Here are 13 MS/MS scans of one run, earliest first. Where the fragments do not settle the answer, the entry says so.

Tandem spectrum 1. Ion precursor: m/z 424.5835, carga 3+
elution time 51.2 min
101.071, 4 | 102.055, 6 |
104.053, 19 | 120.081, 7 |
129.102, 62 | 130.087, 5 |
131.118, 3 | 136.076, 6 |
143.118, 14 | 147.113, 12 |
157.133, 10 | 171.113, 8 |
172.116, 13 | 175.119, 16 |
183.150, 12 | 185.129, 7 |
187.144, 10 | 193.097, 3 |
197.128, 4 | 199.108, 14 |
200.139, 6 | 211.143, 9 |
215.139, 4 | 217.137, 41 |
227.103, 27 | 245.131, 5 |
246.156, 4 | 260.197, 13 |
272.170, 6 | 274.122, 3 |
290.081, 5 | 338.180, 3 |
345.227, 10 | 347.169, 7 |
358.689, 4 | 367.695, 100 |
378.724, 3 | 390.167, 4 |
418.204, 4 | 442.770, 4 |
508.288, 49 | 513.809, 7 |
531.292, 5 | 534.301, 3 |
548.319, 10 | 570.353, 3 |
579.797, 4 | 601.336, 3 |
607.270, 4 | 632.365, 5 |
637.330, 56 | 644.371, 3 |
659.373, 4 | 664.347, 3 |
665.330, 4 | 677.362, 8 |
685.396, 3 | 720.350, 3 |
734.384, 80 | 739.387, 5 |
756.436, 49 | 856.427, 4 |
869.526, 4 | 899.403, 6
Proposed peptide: MIAAKPNSLVAR at M+1
Est. probability: 0.99
Intensity explained: 20%
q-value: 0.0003
Precursor neutral mass: 1270.729 Da (M+1 peak)
Peak annotations: immonium M (104.053); y1 (175.119); a2 (217.137); b2 (245.131); y2 (246.156); y3 (345.227); y7 2+ (378.724); y8 2+ (442.770); y10 2+ (513.809); y11 2+ (570.353); y6 (659.373); y7 (756.436)

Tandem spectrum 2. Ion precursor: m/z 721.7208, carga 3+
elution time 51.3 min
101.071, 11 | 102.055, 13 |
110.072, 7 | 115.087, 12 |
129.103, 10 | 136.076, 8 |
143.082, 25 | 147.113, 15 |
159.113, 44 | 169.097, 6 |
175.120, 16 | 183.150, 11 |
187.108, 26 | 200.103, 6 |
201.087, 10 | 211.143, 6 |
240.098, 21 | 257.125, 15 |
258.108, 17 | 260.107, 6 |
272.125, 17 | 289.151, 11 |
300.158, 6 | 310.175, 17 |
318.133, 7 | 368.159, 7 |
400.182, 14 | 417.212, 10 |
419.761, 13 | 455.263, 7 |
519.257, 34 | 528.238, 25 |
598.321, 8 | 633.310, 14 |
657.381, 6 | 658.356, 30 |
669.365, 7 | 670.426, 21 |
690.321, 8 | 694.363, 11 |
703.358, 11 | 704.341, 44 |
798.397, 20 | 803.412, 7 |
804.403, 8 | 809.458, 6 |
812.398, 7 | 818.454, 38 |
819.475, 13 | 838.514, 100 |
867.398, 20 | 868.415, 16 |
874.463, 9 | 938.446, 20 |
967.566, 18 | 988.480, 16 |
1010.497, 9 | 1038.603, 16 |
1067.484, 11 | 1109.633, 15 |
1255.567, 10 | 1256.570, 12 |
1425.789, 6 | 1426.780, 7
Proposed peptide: AAEQQPISGTAAAEPAPK(cam)AAVK
Est. probability: 0.70
Next best: other 0.30
Precursor neutral mass: 2162.141 Da
Peak annotations: immonium Q (101.071); immonium E (102.055); a2 (115.087); y1-H2O (129.103); b2 (143.082); y1 (147.113); y3 2+ (159.113); b3 (272.125); b4 (400.182); y8 2+ (419.761); b5 (528.238); y6 (670.426); y17-H2O 2+ (809.458); y17 2+ (818.454); y8 (838.514); y9 (967.566); y10 (1038.603); y11 (1109.633)

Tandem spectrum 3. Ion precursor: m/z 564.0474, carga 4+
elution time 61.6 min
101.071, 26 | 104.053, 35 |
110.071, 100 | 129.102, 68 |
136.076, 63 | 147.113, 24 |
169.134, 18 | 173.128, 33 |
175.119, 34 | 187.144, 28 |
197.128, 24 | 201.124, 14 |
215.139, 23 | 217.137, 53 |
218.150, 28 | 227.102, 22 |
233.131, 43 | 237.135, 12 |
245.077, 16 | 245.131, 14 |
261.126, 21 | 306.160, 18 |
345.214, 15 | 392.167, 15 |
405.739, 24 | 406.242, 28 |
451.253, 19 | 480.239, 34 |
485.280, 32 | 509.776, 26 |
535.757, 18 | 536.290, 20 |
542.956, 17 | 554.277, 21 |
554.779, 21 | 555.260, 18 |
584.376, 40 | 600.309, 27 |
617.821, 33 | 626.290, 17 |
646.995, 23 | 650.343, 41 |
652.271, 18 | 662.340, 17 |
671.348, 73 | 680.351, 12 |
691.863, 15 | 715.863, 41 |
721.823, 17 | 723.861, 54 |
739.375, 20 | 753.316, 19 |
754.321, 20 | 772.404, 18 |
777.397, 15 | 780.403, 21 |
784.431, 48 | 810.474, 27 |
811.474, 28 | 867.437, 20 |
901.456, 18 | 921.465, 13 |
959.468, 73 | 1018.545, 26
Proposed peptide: ITVHGVQGHAAYPHLADNPVR at M+1
Est. probability: 0.99
Intensity explained: 35%
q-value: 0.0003
Precursor neutral mass: 2252.160 Da (M+1 peak)
Peak annotations: immonium Q (101.071); immonium H (110.071); immonium Y (136.076); y1 (175.119); a2 (187.144); b2-H2O (197.128); b2 (215.139); y4 (485.280); y9 2+ (509.776); b11 2+ (536.290); y5 (600.309); b12 2+ (617.821); y18 3+ (646.995); y12 2+ (662.340); y6 (671.348); y7 (784.431); y17 2+ (901.456); y9 (1018.545)

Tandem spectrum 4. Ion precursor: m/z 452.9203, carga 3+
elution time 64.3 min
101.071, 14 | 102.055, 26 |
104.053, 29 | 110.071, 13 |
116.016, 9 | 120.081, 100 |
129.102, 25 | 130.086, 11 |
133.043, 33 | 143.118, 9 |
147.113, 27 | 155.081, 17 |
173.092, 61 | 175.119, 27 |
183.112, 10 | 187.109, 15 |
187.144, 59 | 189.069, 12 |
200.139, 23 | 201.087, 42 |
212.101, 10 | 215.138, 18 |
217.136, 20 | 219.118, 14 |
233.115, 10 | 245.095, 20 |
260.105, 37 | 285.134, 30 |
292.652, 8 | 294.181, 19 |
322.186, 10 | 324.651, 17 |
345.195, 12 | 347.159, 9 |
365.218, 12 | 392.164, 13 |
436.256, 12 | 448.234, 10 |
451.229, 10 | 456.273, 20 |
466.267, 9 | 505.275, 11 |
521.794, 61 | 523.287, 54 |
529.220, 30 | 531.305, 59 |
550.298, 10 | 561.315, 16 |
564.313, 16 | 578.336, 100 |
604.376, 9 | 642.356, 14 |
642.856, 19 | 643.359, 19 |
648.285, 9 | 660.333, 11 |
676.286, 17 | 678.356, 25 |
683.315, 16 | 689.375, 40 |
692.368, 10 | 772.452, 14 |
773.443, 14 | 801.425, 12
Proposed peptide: AEIMLRPEQIR at M+1
Est. probability: 0.99
Intensity explained: 29%
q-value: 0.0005
Precursor neutral mass: 1355.739 Da (M+1 peak)
Peak annotations: immonium Q (101.071); immonium E (102.055); immonium M (104.053); a2 (173.092); y1 (175.119); b2 (201.087); y7 2+ (456.273); y8 2+ (521.794); y9 2+ (578.336); y5 (642.356); y10 2+ (642.856); y10 2+ isotope (643.359)

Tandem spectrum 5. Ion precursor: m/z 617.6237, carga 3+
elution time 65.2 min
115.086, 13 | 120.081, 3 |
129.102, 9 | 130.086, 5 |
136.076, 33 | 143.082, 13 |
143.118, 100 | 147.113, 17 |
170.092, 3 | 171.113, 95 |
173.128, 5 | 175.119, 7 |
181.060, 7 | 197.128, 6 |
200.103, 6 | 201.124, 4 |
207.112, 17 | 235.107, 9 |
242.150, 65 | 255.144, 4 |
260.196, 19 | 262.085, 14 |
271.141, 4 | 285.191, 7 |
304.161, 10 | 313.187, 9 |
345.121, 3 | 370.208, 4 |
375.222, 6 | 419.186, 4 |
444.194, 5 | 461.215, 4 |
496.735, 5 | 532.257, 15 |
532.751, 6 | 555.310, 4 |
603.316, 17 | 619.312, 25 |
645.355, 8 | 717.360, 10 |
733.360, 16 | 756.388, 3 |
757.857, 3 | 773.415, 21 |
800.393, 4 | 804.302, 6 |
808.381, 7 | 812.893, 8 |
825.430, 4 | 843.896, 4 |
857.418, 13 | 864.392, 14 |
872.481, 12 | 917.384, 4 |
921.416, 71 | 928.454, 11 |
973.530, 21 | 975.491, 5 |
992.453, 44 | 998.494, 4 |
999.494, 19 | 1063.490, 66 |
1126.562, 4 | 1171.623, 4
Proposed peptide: YATDAAMQADKQFYAR at M+1
Est. probability: 0.60
Next best: other 0.40
Precursor neutral mass: 1849.849 Da (M+1 peak)
Peak annotations: immonium F (120.081); immonium Y (136.076); y1 (175.119); a2 (207.112); b2 (235.107); y13 2+ (757.857); y14 2+ (808.381); y15 2+ (843.896); y8 (998.494); y8 isotope (999.494); y9 (1126.562)

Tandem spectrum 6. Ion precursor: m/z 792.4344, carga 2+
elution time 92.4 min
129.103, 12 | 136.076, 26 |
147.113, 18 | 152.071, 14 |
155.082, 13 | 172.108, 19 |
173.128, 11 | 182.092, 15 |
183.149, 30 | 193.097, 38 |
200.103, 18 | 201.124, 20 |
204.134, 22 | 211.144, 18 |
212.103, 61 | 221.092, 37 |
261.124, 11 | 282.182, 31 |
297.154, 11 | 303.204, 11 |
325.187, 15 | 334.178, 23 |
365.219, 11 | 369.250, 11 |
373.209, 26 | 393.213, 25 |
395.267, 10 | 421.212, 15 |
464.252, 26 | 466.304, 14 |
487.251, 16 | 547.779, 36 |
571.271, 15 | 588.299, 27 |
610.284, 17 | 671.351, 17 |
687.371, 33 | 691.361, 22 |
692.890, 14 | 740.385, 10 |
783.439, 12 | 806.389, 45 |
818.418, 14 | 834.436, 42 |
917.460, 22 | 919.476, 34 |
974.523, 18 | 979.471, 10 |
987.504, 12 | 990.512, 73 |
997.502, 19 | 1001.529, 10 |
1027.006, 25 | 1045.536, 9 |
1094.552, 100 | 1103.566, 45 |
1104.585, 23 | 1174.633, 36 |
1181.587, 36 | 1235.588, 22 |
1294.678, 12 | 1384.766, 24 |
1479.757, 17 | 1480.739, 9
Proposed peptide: QAPIAIALN(deam)TNEVTK
Est. probability: 0.95
Error: -1.5 ppm
Intensity explained: 33%
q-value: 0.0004
Precursor neutral mass: 1582.854 Da
Peak annotations: y1-H2O (129.103); y1 (147.113); a2 (172.108); b2-H2O (182.092); b2 (200.103); internal API (282.182); b3 (297.154); internal IAIA (369.250); b4-NH3 (393.213); internal PIAI (395.267); b5-NH3 (464.252); internal PIAIA (466.304); y9-NH3 2+ (487.251); y6 (691.361); y13 2+ (692.890); precursor-H2O 2+ (783.439); y7 (806.389); y8 (919.476); y9 (990.512); y11 (1174.633); y13 (1384.766)

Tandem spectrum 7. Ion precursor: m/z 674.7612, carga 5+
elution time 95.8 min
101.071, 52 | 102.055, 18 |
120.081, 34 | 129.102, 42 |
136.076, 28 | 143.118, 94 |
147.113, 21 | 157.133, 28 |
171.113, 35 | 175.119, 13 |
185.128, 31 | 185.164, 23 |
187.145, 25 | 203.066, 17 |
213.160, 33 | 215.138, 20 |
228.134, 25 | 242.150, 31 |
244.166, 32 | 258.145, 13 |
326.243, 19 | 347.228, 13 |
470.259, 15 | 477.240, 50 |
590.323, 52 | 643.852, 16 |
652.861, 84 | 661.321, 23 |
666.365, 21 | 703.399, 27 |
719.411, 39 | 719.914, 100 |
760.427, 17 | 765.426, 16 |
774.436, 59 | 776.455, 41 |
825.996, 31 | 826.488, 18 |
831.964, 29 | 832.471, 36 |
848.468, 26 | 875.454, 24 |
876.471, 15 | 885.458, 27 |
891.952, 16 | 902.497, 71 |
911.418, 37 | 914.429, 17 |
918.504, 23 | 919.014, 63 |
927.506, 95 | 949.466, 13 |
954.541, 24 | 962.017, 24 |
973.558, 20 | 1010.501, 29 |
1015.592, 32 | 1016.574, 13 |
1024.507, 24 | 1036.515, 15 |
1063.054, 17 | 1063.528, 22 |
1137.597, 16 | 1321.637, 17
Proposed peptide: IKDDKLATIVQTHAAGPYSDTQIQADIQSIK at M+1
Est. probability: 0.90
Intensity explained: 25%
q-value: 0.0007
Precursor neutral mass: 3368.770 Da (M+1 peak)
Peak annotations: immonium Q (101.071); y1-H2O (129.102); immonium Y (136.076); y1 (147.113); y3 (347.228); y6 (703.399); y7 (774.436); b16 2+ (831.964); b16 2+ isotope (832.471); y8-NH3 (885.458); y8 (902.497); b18 2+ (962.017); y9 (1015.592); b20 2+ (1063.054); y20-H2O 2+ (1063.528)

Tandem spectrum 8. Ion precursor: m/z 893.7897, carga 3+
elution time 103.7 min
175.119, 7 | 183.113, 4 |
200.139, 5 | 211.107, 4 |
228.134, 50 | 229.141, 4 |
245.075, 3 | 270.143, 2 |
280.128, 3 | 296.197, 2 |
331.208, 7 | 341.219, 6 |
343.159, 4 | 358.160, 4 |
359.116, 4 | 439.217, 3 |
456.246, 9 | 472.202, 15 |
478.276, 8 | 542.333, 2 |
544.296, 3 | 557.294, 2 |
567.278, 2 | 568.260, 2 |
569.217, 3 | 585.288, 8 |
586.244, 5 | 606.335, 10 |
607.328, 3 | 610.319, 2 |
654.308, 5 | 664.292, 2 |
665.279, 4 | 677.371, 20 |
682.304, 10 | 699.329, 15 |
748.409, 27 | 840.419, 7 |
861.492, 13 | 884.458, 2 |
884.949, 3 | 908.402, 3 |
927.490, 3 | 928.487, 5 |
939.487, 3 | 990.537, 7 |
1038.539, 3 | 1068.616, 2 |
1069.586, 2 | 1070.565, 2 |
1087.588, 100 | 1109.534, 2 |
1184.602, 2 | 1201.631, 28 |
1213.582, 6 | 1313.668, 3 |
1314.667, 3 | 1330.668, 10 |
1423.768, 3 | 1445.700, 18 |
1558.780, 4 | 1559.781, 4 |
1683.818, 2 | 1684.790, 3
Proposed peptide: IVAGDTFVM(ox)HPGFTGTWKVIETTR
Est. probability: 0.20
Next best: LGGMIAELTAAPAPATPSANDVGSNQPK at M+1 0.15; other 0.65
More than one sequence is compatible with the scan.
Precursor neutral mass: 2678.347 Da
Peak annotations for the leading candidate: y1 (175.119); b4 (341.219); b5 (456.246); b6 (557.294)

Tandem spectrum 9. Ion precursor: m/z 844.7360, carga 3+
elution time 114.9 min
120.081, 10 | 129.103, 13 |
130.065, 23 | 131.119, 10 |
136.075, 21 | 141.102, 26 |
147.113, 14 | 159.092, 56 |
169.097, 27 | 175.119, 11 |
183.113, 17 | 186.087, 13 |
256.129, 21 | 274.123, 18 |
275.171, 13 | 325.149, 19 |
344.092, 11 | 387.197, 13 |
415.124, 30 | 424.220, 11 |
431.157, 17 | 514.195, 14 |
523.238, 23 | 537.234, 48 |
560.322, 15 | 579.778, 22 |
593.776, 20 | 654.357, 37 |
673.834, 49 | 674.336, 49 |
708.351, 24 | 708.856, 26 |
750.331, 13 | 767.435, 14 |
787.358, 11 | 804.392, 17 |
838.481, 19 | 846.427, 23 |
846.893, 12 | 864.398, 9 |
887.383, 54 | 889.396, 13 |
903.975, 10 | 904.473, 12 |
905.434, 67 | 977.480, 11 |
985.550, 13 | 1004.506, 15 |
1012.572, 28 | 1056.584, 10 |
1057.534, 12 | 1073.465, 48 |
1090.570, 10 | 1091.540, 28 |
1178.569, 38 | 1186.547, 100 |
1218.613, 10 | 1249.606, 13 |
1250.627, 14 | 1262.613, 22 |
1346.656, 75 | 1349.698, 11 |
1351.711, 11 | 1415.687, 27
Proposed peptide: C(pyrocam)AEAVVHHWIPASSVTEDWVQK
Est. probability: 0.70
Next best: other 0.30
Precursor neutral mass: 2531.186 Da
Peak annotations: y1-H2O (129.103); internal PA-CO (141.102); y1 (147.113); immonium W (159.092); internal PA (169.097); internal PAS (256.129); y2 (275.171); b3 (344.092); b4 (415.124); internal EDW (431.157); b5 (514.195); b9 2+ (537.234); y4 (560.322); b10 2+ (593.776); y12 2+ (673.834); y12 2+ isotope (674.336); b7 (750.331); y6-NH3 (787.358); y6 (804.392); b8 (887.383); y7 (905.434); y8 (1004.506); b9 (1073.465); y9 (1091.540); y10 (1178.569); b10 (1186.547); y11 (1249.606); y12 (1346.656)

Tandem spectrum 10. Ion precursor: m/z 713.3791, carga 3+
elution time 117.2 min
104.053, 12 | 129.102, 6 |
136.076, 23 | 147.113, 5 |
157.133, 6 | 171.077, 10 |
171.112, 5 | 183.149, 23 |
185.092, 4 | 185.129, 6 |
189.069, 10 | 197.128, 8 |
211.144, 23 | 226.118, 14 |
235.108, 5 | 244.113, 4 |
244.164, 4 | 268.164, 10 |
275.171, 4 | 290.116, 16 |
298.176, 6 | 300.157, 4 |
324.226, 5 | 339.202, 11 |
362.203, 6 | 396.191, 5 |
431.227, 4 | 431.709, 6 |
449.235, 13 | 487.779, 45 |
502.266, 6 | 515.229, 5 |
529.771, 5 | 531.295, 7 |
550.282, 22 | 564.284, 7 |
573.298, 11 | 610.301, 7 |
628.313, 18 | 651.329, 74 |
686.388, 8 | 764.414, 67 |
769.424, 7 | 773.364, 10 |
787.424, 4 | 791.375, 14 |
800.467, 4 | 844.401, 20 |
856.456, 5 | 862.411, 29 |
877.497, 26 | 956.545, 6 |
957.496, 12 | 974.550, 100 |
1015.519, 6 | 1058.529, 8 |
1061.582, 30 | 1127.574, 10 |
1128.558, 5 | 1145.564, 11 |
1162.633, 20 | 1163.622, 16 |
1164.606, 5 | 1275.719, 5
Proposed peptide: MGTPQLYALTSPLLTTSSGAK at M+1
Est. probability: 0.99
Intensity explained: 84%
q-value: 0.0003
Precursor neutral mass: 2137.115 Da (M+1 peak)
Peak annotations: immonium M (104.053); y1-H2O (129.102); immonium Y (136.076); y1 (147.113); internal AL-CO (157.133); internal PL-CO (183.149); internal SP (185.092); internal AL (185.129); b2 (189.069); internal PL (211.144); internal PQ (226.118); internal YA (235.108); y3 (275.171); b3 (290.116); internal SPL (298.176); internal PLL (324.226); internal PQL (339.202); y4 (362.203); y5-H2O (431.227); y5 (449.235); y10 2+ (487.779); internal PQLY (502.266); b5 (515.229); y11 2+ (531.295); y6 (550.282); internal PQLYA (573.298); b6-H2O (610.301); b6 (628.313); y7 (651.329); internal PQLYAL (686.388); y8 (764.414); b7-H2O (773.364); b7 (791.375); b8-H2O (844.401); b8 (862.411); y9 (877.497); y10-H2O (956.545); y10 (974.550); b10-H2O (1058.529); y11 (1061.582); b11-H2O (1145.564); y12 (1162.633); y13 (1275.719)

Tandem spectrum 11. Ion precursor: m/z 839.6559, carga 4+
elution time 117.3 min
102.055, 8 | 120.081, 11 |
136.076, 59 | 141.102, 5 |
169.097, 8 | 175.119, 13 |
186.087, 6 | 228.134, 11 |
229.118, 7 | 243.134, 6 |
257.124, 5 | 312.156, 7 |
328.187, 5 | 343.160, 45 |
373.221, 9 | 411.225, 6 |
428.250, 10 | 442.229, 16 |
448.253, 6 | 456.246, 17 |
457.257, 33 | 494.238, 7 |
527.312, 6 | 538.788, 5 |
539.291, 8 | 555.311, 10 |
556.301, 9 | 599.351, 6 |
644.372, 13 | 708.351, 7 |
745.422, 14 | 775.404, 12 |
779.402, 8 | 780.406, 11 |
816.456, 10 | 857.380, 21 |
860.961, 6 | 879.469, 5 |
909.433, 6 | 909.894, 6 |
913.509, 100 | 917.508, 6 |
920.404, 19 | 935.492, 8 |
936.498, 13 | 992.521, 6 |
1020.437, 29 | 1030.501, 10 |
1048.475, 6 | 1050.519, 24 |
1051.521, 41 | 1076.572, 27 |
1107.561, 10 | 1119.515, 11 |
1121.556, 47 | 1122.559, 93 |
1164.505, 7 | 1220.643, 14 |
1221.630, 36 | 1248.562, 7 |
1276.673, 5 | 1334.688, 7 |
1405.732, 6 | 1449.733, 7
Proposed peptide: ASHFIDGEYVEDTDGTVIESLYPATGEVIAR at M+1
Est. probability: 0.90
Intensity explained: 40%
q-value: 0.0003
Precursor neutral mass: 3354.594 Da (M+1 peak)
Peak annotations: immonium E (102.055); immonium F (120.081); immonium Y (136.076); y1 (175.119); y9-H2O 2+ (448.253); y9 2+ (457.257); y10 2+ (538.788); y10 2+ isotope (539.291); y6 (644.372); y7 (745.422); y8 (816.456); b8 (857.380); y17-H2O 2+ (879.469); b17-H2O 2+ (909.894); y9 (913.509); b9 (1020.437); y10 (1076.572); b10 (1119.515); b11 (1248.562); y12 (1276.673); y13 (1405.732)

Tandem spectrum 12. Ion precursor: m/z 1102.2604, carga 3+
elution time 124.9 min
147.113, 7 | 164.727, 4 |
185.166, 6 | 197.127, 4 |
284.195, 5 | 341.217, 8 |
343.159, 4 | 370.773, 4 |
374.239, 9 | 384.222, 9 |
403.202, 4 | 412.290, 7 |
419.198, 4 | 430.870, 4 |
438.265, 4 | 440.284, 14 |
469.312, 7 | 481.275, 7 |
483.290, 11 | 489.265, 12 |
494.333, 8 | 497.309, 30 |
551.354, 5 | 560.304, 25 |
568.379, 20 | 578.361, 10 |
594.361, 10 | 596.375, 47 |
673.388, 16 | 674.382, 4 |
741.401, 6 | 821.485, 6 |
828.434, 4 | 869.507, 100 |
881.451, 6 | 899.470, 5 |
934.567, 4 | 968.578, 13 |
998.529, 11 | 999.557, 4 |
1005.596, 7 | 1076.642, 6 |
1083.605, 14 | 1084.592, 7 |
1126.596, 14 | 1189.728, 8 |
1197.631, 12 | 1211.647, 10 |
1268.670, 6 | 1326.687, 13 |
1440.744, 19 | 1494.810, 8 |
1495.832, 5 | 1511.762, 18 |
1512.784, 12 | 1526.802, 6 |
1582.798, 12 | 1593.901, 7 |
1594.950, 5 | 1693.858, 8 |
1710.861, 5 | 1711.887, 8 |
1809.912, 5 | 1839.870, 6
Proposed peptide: IVAGVGVPQLAAIM(ox)SAVQAANDQDVPVIADGGIK at M+1
Est. probability: 0.99
Intensity explained: 77%
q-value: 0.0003
Precursor neutral mass: 3303.759 Da (M+1 peak)
Peak annotations: y1 (147.113); a2 (185.166); internal VP (197.127); b3 (284.195); b4 (341.217); internal QDV (343.159); y4 (374.239); internal QLAA (384.222); internal AAIM(ox) (403.202); a5 (412.290); internal AIM(ox)S (419.198); b5 (440.284); a6 (469.312); internal PQLAA (481.275); y5 (489.265); b6 (497.309); y6 (560.304); a7 (568.379); b7-H2O (578.361); internal PQLAAI (594.361); b7 (596.375); y7 (673.388); b9 (821.485); y9 (869.507); b10 (934.567); y10 (968.578); b11 (1005.596); b12 (1076.642); y11 (1083.605); b13 (1189.728); y12 (1211.647); y13 (1326.687); y14 (1440.744); b16 (1494.810); y15 (1511.762); y16 (1582.798); b17 (1593.901); y17-NH3 (1693.858); y17 (1710.861); y18 (1809.912)

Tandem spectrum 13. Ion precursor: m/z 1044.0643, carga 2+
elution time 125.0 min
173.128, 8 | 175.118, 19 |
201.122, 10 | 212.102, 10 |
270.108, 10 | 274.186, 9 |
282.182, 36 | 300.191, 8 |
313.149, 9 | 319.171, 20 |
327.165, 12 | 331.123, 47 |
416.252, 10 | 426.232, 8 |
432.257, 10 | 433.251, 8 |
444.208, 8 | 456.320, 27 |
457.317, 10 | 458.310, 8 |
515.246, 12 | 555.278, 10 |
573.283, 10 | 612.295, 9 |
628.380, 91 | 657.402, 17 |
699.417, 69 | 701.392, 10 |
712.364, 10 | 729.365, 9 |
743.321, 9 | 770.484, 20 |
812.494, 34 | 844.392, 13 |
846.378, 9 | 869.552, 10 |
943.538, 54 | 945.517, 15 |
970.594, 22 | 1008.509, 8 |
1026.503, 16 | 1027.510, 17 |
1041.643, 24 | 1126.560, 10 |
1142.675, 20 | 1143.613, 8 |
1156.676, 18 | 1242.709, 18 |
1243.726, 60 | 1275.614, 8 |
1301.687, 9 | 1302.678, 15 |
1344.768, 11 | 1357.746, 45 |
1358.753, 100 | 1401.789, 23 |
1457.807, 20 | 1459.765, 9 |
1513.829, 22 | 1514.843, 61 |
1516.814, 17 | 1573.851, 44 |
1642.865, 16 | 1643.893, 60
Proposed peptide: VGSSIEGVDSLVMLAPVLSGR at M+1
Est. probability: 0.99
Intensity explained: 49%
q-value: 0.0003
Precursor neutral mass: 2086.114 Da (M+1 peak)
Peak annotations: y1 (175.118); internal SLV (300.191); b4-H2O (313.149); y3 (319.171); b5-H2O (426.232); y4 (432.257); b6-H2O (555.278); b6 (573.283); b7-H2O (612.295); y6 (628.380); y7 (699.417); b8 (729.365); y8 (812.494); b9 (844.392); y9 (943.538); b11-H2O (1026.503); b11-H2O isotope (1027.510); y12 (1242.709); y13 (1357.746); y13 isotope (1358.753); y15 (1513.829); y15 isotope (1514.843); y16 (1642.865)

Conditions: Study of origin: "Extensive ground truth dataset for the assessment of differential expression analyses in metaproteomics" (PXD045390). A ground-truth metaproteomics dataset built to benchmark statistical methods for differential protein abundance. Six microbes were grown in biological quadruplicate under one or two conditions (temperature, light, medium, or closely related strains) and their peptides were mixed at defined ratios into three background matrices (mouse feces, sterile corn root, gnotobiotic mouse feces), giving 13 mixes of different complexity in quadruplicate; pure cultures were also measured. The enzyme used for digestion was trypsin. Acquired on Orbitrap Exploris 480 with HCD.